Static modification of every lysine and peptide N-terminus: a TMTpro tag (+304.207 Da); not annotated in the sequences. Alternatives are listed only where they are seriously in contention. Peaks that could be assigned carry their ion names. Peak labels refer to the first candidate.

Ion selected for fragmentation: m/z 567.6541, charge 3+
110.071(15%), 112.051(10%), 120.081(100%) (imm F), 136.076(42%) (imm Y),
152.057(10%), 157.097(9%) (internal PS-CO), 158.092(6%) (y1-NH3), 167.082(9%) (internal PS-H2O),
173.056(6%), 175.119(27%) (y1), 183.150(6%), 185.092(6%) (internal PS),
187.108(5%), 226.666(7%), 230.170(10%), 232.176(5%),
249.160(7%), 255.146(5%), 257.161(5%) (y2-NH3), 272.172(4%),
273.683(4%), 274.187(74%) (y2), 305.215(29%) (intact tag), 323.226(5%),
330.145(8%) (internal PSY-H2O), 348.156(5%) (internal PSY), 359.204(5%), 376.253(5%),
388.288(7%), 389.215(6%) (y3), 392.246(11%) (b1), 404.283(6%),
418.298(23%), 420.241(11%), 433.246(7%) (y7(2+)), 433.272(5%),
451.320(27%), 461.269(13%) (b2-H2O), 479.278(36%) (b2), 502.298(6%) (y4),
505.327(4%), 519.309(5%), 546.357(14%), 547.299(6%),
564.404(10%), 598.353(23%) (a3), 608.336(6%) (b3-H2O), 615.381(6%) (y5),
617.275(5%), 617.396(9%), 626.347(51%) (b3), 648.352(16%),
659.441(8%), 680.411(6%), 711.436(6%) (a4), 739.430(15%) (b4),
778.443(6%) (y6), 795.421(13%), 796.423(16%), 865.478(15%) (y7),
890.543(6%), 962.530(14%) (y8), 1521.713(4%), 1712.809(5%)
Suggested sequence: SSFLPSYIIDVR
Reliability: 99%
Could also be: none close
Mods: only the fixed ones
Molecular formula: C73[13C]7H126N16[15N]2O22
Cleavages seen: 11 of 11
Protein: Cleavage and polyadenylation specificity factor subunit 1 (CPSF1, Q10570)
Neutral mass: 1699.940 Da

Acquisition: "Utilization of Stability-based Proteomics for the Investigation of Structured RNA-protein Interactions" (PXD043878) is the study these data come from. Source organism: Homo sapiens. Cleaved with trypsin. The spectra come from Orbitrap Exploris 480, and fragmentation was by HCD.